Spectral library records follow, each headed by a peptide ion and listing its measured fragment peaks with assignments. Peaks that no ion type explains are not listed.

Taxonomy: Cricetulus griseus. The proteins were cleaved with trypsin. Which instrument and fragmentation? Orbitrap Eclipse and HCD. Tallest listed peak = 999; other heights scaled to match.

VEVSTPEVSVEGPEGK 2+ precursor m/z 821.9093
187.107 29 y2-17
199.107 13 internal TP
201.123 159 a2
204.134 27 y2
227.102 34 internal PE
229.118 595 b2
316.149 12 y3-17
326.171 29 internal PEV
328.186 159 b3
397.207 53 b4-18
415.221 28 b4
417.199 41 internal EVST
430.230 35 y4
487.250 140 y5
498.254 77 b5-18
516.266 25 b5
564.281 160 y11(2+)
598.281 20 y6-18
605.799 75 y12-18(2+)
614.804 47 y12(2+)
616.292 98 y6
698.331 13 y7-17
715.361 40 y7
802.391 150 y8
901.461 86 y9
1030.501 37 y10
1109.547 33 y11-18
1127.554 999 y11
1228.603 119 y12
1297.622 11 y13-18
1315.635 265 y13
1414.704 99 y14
Est. probability: 99%